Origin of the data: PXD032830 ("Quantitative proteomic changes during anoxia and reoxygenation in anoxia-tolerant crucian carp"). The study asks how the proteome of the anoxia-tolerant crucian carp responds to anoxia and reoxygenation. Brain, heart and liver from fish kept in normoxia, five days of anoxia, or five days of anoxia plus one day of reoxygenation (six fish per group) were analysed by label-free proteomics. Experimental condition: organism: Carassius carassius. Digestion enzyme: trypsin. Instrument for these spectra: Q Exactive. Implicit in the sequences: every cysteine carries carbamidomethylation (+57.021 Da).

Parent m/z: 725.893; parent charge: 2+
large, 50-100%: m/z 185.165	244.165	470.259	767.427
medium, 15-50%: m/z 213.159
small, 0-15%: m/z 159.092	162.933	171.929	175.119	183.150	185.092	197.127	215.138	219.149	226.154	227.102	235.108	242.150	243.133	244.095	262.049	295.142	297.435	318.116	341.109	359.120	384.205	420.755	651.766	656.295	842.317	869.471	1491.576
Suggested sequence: IVIENDPSLPEPK (high)
Modifications: none
Chemical formula: C65H107N15O22
Theoretical neutral mass: 1449.7715 Da
Bonds covered: 4 of 12
Residues whose order the peaks leave open: I1-V2, I3-D6, P7-L9, P10-E11, P12-K13
Annotation: 185.092 (int(PS)) | 185.165 (a2) | 213.159 (b2) | 215.138 (int(IE-CO)) | 226.154 (y2-H2O) | 227.102 (int(PE)) | 243.133 (int(IE)) | 244.095 (int(EN)) | 244.165 (y2) | 341.109 (int(END-H2O)) | 359.120 (int(END)) | 470.259 (y4) | 767.427 (y7)